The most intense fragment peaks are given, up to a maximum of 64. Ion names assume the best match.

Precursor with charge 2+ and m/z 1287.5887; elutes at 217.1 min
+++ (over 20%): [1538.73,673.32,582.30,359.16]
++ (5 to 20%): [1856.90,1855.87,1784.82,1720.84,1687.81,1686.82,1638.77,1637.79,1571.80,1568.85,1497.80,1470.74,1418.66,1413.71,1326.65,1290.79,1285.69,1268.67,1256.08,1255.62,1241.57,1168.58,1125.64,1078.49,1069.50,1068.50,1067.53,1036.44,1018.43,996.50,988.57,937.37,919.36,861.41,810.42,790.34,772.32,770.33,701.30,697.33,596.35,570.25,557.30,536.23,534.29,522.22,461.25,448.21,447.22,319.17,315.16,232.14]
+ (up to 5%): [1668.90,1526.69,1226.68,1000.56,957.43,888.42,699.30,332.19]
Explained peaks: 582.30 [y4] | 697.33 [y5 +D] | 810.42 [y6 +I] | 996.50 [y7 +W] | 1067.53 [y8 +A] | 1168.58 [y9 +T] | 1255.62 [y10 +S] | 1326.65 [y11 +A] | 1538.73 [y13 +PD] | 1637.79 [y14 +V] | 1784.82 [y15 +M(+15.99)] | 1855.87 [y16 +A] | 315.16 [b3 +SIN] | 790.34 [b8] | 937.37 [b9 +M(+15.99)] | 1036.44 [b10 +V] | 1720.84 [y15-CH4SO] | 570.25 [b6-H2O] | 701.30 [b7-H2O] | 772.32 [b8-H2O] | 919.36 [b9-H2O] | 1018.43 [b10-H2O] | 1069.50 [b11-CH4SO]
Possible peptides:
1. SINASDMAM(+15.99)VPDASTAWIDPFYR | very high, 99%
Modified residues: oxidation on M9
Precursor error: +2.4 ppm
Matched intensity: 52%
Backbone bonds with an ion: 13 of 22
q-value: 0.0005
Order taken from the database: S1-N3, A4-M7, P11-D12, P20-R23

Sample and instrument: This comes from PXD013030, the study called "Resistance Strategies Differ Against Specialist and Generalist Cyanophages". Sample conditions: organism: Synechococcus; treatment: cyanophage infection. The protease here was trypsin. MS instrument: Q Exactive | fragmentation: HCD.